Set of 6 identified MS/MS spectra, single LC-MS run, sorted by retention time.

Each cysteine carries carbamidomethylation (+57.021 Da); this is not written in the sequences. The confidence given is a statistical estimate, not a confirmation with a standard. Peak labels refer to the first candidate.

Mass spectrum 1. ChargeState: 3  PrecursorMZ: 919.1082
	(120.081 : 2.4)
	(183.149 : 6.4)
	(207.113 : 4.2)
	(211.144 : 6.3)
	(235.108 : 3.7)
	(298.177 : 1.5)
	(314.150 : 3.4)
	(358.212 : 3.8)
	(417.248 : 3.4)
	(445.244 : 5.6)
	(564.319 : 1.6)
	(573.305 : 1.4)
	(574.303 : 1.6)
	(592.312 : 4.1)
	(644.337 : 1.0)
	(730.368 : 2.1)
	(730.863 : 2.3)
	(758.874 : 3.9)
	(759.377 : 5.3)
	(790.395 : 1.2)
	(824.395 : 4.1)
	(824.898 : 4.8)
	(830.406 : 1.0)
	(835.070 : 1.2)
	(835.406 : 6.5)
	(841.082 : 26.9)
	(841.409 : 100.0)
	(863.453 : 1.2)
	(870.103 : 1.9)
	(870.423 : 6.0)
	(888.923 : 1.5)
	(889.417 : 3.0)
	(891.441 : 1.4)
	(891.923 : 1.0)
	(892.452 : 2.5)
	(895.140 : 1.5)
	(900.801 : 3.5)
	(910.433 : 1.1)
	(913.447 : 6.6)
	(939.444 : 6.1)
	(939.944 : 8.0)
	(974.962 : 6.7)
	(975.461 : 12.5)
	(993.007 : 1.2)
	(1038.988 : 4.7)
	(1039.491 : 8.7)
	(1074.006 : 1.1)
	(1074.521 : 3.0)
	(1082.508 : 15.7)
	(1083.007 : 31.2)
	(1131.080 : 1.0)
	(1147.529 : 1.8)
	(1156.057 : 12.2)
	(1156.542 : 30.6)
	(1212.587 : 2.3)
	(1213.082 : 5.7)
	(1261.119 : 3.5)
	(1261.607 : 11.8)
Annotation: 120.08 = imm. F, 207.11 = a2, 235.11 = b2, 298.18 = internal-SPL, 314.15 = b3-H2O, 358.21 = internal-PLF, 417.25 = a4, 445.24 = b4, 564.32 = a5, 573.31 = internal-PLFSQ, 574.30 = b5-H2O, 592.31 = b5, 644.34 = internal-PLFSQA, 730.37 = y14++, 758.87 = y15++, 759.38 = y15++ iso1, 824.40 = y16++, 824.90 = b15++, 888.92 = y17++, 889.42 = y17++ iso1, 913.45 = p-NH3+++, 939.44 = y18++, 939.94 = y18++ iso1, 974.96 = y19++, 975.46 = y19++ iso1, 1038.99 = y20++, 1039.49 = y20++ iso1, 1074.01 = y21-NH3++, 1082.51 = y21++, 1083.01 = y21++ iso1, 1147.53 = y22-NH3++, 1156.06 = y22++, 1212.59 = y23++, 1213.08 = y23++ iso1, 1261.12 = y24++
Sequence: FSPLFSQATEMGPRVSAGWCLSGGGR - good
Calculated monoisotopic mass: 2754.3006 Da | Share of listed intensity explained: 46%

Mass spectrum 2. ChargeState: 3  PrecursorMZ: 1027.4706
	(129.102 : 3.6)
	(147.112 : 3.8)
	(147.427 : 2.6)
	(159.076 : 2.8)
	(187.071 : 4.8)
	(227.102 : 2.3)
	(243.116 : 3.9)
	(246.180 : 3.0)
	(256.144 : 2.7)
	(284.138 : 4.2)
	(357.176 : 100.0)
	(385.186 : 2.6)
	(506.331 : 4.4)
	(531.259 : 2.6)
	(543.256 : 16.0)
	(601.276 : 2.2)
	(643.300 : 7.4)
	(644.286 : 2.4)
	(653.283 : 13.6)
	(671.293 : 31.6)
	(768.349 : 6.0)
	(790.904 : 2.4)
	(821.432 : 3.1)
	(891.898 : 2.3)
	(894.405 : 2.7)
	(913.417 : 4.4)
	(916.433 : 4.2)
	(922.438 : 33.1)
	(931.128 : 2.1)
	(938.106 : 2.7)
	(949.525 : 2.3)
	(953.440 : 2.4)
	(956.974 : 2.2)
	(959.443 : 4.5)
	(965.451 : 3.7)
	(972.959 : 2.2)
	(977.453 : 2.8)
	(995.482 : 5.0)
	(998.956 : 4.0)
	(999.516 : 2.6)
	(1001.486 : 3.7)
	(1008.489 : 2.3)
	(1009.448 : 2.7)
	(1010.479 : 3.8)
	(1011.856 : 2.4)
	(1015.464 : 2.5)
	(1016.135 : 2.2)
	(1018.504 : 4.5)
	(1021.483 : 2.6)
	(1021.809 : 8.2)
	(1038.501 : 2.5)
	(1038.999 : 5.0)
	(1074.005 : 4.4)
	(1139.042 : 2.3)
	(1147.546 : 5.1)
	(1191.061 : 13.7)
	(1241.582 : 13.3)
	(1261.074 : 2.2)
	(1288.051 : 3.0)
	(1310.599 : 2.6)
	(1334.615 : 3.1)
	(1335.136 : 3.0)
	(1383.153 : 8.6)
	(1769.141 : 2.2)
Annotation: 129.10 = y1-H2O, 147.11 = y1, 159.08 = a2, 187.07 = b2, 246.18 = y2, 385.19 = internal-PWT, 506.33 = y4, 821.43 = y7, 922.44 = y23+++, 949.53 = y8, 965.45 = y24+++, 1021.48 = p-H2O+++, 1021.81 = p-NH3+++, 1038.50 = y17++, 1039.00 = y17++ iso1, 1074.01 = y18++, 1139.04 = y19-NH3++, 1147.55 = y19++, 1191.06 = y20++, 1241.58 = y21++, 1288.05 = b22++, 1334.62 = y22++, 1383.15 = y23++
Sequence: GEEPWTSFAGHTCLEENWKAEDFLVK - firm
Calculated monoisotopic mass: 3079.4022 Da | Share of listed intensity explained: 33%

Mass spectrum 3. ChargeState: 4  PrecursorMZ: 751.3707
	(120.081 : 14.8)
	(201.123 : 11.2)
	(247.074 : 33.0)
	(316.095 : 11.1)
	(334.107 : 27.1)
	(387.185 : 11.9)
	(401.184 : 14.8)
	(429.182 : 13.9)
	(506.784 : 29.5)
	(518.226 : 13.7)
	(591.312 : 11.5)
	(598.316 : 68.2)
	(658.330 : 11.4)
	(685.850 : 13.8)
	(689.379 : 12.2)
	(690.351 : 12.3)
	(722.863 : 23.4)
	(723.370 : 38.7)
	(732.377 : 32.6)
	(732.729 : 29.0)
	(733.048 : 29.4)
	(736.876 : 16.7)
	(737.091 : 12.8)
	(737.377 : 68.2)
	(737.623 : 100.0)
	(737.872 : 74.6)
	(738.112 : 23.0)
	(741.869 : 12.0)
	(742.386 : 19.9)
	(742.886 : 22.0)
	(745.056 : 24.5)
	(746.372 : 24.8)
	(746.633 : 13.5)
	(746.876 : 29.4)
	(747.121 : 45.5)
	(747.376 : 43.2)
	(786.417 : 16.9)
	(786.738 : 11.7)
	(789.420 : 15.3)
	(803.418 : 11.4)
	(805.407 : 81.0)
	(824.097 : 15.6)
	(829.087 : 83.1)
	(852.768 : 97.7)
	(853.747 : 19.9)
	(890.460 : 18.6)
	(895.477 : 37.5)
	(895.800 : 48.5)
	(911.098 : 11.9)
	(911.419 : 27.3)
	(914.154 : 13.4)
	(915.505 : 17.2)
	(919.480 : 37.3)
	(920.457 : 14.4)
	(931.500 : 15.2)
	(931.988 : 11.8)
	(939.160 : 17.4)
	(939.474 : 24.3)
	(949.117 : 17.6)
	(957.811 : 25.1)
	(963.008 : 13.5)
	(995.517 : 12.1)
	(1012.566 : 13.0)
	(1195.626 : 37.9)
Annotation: 120.08 = imm. F, 247.07 = b2, 316.10 = b3-H2O, 334.11 = b3, 387.19 = internal-DSLA, 429.18 = b4-H2O, 518.23 = b5, 598.32 = y9++, 732.38 = y11-NH3++, 746.88 = p-H2O++++, 747.12 = p-NH3++++, 747.38 = p-NH3++++ iso1, 789.42 = y12++, 805.41 = y20+++, 829.09 = y21+++, 852.77 = y22+++, 890.46 = y23+++, 919.48 = y24+++, 957.81 = y25+++, 1195.63 = y9
Sequence: MDSLAAGELNASHQPWVPEFVAYWRK - good
Calculated monoisotopic mass: 3001.4545 Da | Share of listed intensity explained: 42%

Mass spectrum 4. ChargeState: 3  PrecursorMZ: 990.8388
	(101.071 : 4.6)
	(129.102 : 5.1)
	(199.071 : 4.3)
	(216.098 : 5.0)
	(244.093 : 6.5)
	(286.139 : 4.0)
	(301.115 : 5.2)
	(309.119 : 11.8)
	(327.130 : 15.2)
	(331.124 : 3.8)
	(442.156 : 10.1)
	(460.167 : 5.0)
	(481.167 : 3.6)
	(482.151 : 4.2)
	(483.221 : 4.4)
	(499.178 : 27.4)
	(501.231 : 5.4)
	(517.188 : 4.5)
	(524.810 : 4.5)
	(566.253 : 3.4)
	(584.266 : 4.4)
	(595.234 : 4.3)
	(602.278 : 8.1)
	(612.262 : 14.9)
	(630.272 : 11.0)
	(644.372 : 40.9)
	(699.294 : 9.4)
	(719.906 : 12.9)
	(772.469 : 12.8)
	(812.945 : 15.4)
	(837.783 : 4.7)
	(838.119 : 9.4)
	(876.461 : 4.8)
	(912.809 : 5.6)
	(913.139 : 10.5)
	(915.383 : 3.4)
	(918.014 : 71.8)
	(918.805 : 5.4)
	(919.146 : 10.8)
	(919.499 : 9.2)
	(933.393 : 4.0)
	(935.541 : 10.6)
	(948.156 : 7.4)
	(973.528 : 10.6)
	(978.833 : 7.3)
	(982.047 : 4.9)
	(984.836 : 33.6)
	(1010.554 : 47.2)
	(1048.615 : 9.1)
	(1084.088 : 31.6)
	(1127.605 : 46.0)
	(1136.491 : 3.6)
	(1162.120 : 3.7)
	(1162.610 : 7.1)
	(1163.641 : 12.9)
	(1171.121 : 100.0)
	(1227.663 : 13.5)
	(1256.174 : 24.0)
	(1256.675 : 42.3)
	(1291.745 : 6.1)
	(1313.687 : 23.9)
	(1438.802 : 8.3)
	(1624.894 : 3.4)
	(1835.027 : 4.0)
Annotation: 101.07 = imm. Q, 199.07 = b2-H2O, 216.10 = internal-SQ, 244.09 = internal-QD, 286.14 = internal-DGL, 301.12 = internal-QDG, 327.13 = b3-H2O, 331.12 = internal-SQD, 442.16 = b4-H2O, 460.17 = b4, 499.18 = b5-H2O, 517.19 = b5, 524.81 = y9++, 602.28 = a6, 612.26 = b6-H2O, 630.27 = b6, 644.37 = y6, 699.29 = b7-H2O, 719.91 = y12++, 772.47 = y7, 812.95 = y13++, 918.01 = y15++, 933.39 = b9-H2O, 973.53 = y16-NH3++, 982.05 = y16++, 984.84 = p-H2O+++, 1010.55 = y17++, 1048.62 = y9, 1084.09 = y18++, 1127.61 = y19++, 1136.49 = b11, 1162.12 = y20-H2O++, 1162.61 = y20-NH3++, 1163.64 = y10, 1171.12 = y20++, 1227.66 = y21++, 1256.17 = y22++, 1256.68 = y22++ iso1, 1291.75 = y11, 1313.69 = y23++, 1438.80 = y12, 1624.89 = y13, 1835.03 = y15
Sequence: ESQDGLSSFGQPLWFKDLYKPLSATR - firm
Calculated monoisotopic mass: 2969.4923 Da | Share of listed intensity explained: 84%

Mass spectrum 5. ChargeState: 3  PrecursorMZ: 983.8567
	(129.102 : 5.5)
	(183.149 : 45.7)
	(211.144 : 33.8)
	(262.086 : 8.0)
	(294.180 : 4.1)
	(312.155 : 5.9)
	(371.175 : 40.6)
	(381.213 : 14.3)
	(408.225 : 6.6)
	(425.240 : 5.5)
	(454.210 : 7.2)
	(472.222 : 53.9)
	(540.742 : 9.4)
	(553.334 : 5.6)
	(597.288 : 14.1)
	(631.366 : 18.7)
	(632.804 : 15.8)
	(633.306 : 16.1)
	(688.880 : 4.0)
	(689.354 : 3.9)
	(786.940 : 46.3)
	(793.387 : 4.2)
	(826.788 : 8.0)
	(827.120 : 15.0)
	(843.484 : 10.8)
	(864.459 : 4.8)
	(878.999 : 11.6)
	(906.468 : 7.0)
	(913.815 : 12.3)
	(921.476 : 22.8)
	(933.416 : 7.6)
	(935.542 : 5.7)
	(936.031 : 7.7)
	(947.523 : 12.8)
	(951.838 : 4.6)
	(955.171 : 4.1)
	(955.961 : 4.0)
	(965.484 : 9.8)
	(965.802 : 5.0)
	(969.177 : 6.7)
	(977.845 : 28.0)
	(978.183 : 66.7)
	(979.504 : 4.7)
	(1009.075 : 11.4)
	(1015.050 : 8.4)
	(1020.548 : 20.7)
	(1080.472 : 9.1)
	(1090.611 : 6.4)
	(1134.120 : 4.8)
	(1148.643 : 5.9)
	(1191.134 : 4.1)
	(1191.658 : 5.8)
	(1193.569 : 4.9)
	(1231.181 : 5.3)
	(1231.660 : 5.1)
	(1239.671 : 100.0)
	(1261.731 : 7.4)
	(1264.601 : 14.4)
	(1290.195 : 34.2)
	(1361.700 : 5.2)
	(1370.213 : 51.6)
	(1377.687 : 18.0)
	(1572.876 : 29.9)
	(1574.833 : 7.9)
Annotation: 129.10 = y1-H2O, 183.15 = a2, 211.14 = b2, 262.09 = internal-CT, 294.18 = y2, 312.16 = internal-PVD, 371.18 = b3, 408.23 = y3, 425.24 = internal-LPVD, 454.21 = b4-H2O, 472.22 = b4, 553.33 = internal-PVDLK, 631.37 = y11++, 688.88 = y12++, 786.94 = y14++, 843.48 = y15++, 864.46 = y7, 879.00 = y16++, 913.82 = y24+++, 921.48 = y8, 933.42 = b8, 935.54 = y17++, 977.85 = p-H2O+++, 978.18 = p-NH3+++, 1009.08 = y18++, 1015.05 = b18++, 1020.55 = y9, 1080.47 = b9, 1090.61 = y19++, 1134.12 = y20++, 1148.64 = y10, 1191.13 = y21++, 1193.57 = b10, 1239.67 = y22++, 1261.73 = y11, 1264.60 = b11, 1290.20 = y23++, 1361.70 = y24-NH3++, 1370.21 = y24++, 1377.69 = b12, 1572.88 = y14
Sequence: PICTPNSYFLALPVDLKVGTNIQNFK - firm
Calculated monoisotopic mass: 2948.5470 Da | Share of listed intensity explained: 81%

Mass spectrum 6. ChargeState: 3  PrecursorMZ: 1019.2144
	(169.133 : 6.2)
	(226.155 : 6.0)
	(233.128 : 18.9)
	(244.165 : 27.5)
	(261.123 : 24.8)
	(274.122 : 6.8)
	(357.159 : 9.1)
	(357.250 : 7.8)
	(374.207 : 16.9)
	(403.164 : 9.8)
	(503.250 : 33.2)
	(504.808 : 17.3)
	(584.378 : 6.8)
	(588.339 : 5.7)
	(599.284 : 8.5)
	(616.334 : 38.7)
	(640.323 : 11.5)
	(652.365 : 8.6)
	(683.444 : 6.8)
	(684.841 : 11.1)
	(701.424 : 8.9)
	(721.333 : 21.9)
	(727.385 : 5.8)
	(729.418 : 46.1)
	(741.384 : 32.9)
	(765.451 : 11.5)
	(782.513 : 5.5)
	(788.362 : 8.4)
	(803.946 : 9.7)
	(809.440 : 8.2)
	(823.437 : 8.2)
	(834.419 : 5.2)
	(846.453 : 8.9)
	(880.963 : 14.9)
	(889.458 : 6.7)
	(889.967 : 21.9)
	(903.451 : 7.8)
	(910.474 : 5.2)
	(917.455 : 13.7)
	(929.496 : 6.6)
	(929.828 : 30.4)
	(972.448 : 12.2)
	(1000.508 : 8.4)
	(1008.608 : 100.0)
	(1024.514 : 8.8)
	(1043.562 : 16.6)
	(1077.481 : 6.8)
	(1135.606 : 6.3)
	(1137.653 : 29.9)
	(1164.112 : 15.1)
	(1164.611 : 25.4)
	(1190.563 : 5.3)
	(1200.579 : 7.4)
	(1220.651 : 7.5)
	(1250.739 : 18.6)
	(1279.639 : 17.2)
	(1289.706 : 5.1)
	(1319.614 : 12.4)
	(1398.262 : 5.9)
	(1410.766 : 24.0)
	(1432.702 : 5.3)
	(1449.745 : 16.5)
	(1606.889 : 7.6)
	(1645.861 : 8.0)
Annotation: 226.16 = y2-H2O, 233.13 = a2, 244.17 = y2, 261.12 = b2, 274.12 = internal-CL, 357.16 = internal-CPV, 357.25 = y3, 374.21 = b3, 403.16 = internal-CLE, 503.25 = b4, 504.81 = y9++, 584.38 = y5, 588.34 = a5, 599.28 = internal-PVCLE, 616.33 = b5, 652.37 = internal-PEVVNL, 683.44 = y6, 701.42 = a6, 721.33 = internal-PKAYTC, 729.42 = b6, 782.51 = y7, 803.95 = y14++, 823.44 = b14++, 903.45 = b15++, 1008.61 = y9, 1024.51 = b17++, 1137.65 = y10, 1164.11 = y20++, 1164.61 = y20++ iso1, 1220.65 = y21++, 1250.74 = y11, 1289.71 = b11, 1398.26 = y24++, 1410.77 = y12, 1449.75 = b12, 1606.89 = y14, 1645.86 = b14
Sequence: PYLEILPKAYTCPVCLEPEVVNLLPK - firm
Calculated monoisotopic mass: 3054.6174 Da | Share of listed intensity explained: 67%

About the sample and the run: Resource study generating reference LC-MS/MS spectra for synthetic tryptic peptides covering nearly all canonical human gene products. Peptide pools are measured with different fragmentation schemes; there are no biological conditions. Sample details: run type: standard. Fragmentation mode: HCD. Source: synthetic peptides.